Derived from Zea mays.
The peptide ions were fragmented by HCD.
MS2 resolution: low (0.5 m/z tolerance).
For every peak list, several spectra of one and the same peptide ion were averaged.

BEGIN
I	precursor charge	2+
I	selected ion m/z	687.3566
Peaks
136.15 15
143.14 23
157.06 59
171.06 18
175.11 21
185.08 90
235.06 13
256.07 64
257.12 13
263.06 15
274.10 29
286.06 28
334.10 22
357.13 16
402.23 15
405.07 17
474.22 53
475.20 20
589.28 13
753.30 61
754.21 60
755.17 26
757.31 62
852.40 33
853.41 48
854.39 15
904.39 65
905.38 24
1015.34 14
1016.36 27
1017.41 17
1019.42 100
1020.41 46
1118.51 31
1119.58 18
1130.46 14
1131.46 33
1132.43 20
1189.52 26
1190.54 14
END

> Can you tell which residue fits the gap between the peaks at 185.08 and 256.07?
With a residue mass of 71.04, alanine (A) matches the gap of 70.99.

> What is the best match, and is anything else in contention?
ALAVDFAPDAEVR
Chance of being right: 0.99

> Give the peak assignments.
157.06 is a2, 175.11 is y1, 185.08 is b2, 256.07 is b3, 274.10 is y2, 474.22 is y4, 475.20 is y4 iso1, 589.28 is y5, 757.31 is y7, 904.39 is y8, 905.38 is y8 iso1, 1019.42 is y9, 1020.41 is y9 iso1, 1118.51 is y10, 1119.58 is y10 iso1, 1189.52 is y11, 1190.54 is y11 iso1

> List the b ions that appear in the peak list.
b2 and b3.

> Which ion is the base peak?
Assignment for m/z 1019.42: y9, i.e. the last 9 residues (DFAPDAEVR), charge 1+.

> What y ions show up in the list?
y1, y2, y4, y5, y7, y8, y9, y10 and y11.